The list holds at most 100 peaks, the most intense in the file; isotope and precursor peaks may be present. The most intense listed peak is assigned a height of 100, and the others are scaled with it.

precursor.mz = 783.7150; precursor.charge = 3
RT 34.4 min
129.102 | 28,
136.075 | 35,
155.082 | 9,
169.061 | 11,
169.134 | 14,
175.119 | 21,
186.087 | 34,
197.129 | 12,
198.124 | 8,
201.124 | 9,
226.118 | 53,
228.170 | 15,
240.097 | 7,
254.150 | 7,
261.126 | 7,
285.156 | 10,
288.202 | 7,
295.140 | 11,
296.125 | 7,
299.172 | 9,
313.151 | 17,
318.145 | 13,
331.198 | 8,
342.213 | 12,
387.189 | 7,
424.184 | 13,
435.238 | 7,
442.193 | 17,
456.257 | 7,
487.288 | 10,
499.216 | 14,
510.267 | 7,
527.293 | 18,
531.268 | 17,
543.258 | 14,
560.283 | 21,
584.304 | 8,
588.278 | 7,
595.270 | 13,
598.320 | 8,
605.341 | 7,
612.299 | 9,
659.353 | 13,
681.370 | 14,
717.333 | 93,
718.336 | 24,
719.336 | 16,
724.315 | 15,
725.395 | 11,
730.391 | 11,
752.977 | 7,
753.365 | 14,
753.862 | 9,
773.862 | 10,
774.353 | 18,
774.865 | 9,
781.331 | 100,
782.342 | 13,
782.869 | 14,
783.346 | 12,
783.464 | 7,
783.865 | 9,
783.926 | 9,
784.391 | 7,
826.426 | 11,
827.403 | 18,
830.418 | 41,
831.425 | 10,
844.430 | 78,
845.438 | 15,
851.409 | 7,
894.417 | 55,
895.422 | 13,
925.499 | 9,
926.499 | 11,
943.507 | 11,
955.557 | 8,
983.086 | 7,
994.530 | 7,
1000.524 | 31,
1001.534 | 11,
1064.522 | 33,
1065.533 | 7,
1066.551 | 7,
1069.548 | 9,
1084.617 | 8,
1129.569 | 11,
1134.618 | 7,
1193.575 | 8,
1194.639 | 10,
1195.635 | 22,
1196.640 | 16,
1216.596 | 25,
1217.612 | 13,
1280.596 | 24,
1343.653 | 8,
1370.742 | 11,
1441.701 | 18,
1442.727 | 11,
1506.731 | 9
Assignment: GQVKNPGYPQSEGLLGEC(cam)M(ox)IR (99%)
Calculated monoisotopic mass: 2348.1253 Da | Explained intensity: 65% | Bonds covered: 15 of 20 | Protein match: Endophilin-A2 (SH3GL1, Q99961) | Order not fixed by the main ion series: G1-Q2, K4-N5, P6-G7, P9-Q10, G13-L14
Identified fragments: y6 (781.331) | y6-CH4SO (717.333) | b8 (844.430) | y7 (894.417) | y7-CH4SO (830.418) | imm Y (136.075) | b2 (186.087) | y9 (1064.522) | y9-CH4SO (1000.524) | y11-CH4SO (1216.596) | y11 (1280.596) | y6-CH4SO 13C (718.336) | y1 (175.119) | b5 (527.293) | y13-CH4SO (1441.701) | b8-NH3 (827.403) | int PQSE (442.193) | y4-CH4SO (531.268) | int PQS (313.151) | y6-CH4SO 13C2 (719.336) | y5 (724.315) | b8 13C (845.438) | b7 (681.370) | int PQSEG (499.216) | y13^2 (753.365) | int PGYPQ (543.258) | y7 13C (895.422) | y6 13C (782.342) | int PGY (318.145) | y4 (595.270) | int VKN (342.213) | y6 13C2 (783.346) | y9-CH4SO 13C (1001.534) | y10-CH4SO (1129.569) | b8-H2O (826.426) | b2-NH3 (169.061) | y8-CH4SO (943.507) | int PQS-H2O (295.140) | y7-CH4SO 13C (831.425) | b3 (285.156) | int PQSEGL (612.299) | b10 (1069.548) | y13^2 13C (753.862) | b4-H2O^2 (198.124) | y10 (1193.575) | y9 13C (1065.533) | int SEGL (387.189) | b5-NH3 (510.267) | y2 (288.202) | y10-H2O^2 (588.278) | y3 (435.238)

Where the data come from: The biological material was derived from Homo sapiens. Sample conditions: clinical group: histologically normal; time: fetal; material: heart; extract: basic reversed-phase peptide fractionation; method: basic reversed-phase fractionation, LTQ Orbitrap Elite; fraction: 15. Digestion enzyme: trypsin. Spectra were acquired by HCD fragmentation.